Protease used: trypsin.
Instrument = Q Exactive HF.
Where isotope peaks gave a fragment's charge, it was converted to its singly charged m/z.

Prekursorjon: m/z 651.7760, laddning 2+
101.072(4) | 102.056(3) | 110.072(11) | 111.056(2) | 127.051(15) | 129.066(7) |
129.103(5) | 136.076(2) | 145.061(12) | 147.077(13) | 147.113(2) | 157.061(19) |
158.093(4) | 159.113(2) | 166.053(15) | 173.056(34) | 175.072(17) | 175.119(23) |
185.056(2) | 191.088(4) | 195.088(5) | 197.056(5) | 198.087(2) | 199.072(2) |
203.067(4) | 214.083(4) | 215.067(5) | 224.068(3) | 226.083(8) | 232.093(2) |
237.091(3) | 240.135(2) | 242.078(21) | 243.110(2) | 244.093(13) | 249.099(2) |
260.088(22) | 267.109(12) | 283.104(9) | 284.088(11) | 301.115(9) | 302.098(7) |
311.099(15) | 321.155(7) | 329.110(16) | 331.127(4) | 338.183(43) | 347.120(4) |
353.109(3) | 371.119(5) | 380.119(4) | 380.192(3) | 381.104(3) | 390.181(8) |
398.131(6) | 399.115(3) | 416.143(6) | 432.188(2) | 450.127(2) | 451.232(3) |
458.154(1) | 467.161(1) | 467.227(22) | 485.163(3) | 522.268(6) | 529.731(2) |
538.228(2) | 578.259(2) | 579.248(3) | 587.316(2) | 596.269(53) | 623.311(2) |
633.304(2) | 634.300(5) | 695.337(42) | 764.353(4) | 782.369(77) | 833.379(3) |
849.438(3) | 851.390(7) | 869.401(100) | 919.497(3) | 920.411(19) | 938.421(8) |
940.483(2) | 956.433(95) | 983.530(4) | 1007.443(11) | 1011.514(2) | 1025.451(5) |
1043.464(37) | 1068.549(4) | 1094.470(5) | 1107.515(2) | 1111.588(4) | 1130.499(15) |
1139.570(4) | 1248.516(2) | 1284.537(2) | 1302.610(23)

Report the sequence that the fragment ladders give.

The precursor sits at m/z 651.7760 with charge 2+, so the neutral mass is 1301.537 Da.

y-ion ladder, read starting at the C-terminus, from H2O plus a proton (19.018):
y1 175.119: +156.101 = R
y2 338.183: +163.064 = Y
y3 467.227: +129.044 = E
y4 596.269: +129.042 = E
y5 695.337: +99.068 = V
y6 782.369: +87.032 = S
y7 869.401: +87.032 = S
y8 956.433: +87.032 = S
y9 1043.464: +87.031 = S
y10 1130.499: +87.035 = S
Going from the last y ion to the whole peptide (MH+): 172.05 = a gap that may be D + G (this step gives no order)

b ladder from the N-terminus, baseline proton = 1.007:
b2 173.056: +172.049 = a gap that may be D + G (this step gives no order)
b3 260.088: +87.032 = S
b4 347.120: +87.032 = S

Putting the steps together: <gap 172.049>SSSSSVEEYR. This is not a full sequence.

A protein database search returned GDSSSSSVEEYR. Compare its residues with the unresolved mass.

GD accounts for the 172.049 gap (calc. 172.048).
Total: 1301.537 Da calculated, 1301.537 Da from the precursor.

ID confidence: 99%
Interpreted peaks: 102.056: immonium E | 136.076: immonium Y | 145.061: a2 | 147.077: internal SS-CO | 157.061: internal SS-H2O | 158.093: y1-NH3 | 173.056: b2 | 175.072: internal SS | 175.119: y1 | 185.056: internal DS-H2O | 203.067: internal DS | 232.093: a3 | 242.078: b3-H2O | 260.088: b3 | 321.155: y2-NH3 | 329.110: b4-H2O | 338.183: y2 | 347.120: b4 | 416.143: b5-H2O | 467.227: y3 | 578.259: y4-H2O | 596.269: y4 | 695.337: y5 | 764.353: y6-H2O | 782.369: y6 | 851.390: y7-H2O | 869.401: y7 | 938.421: y8-H2O | 956.433: y8 | 1025.451: y9-H2O | 1043.464: y9 | 1130.499: y10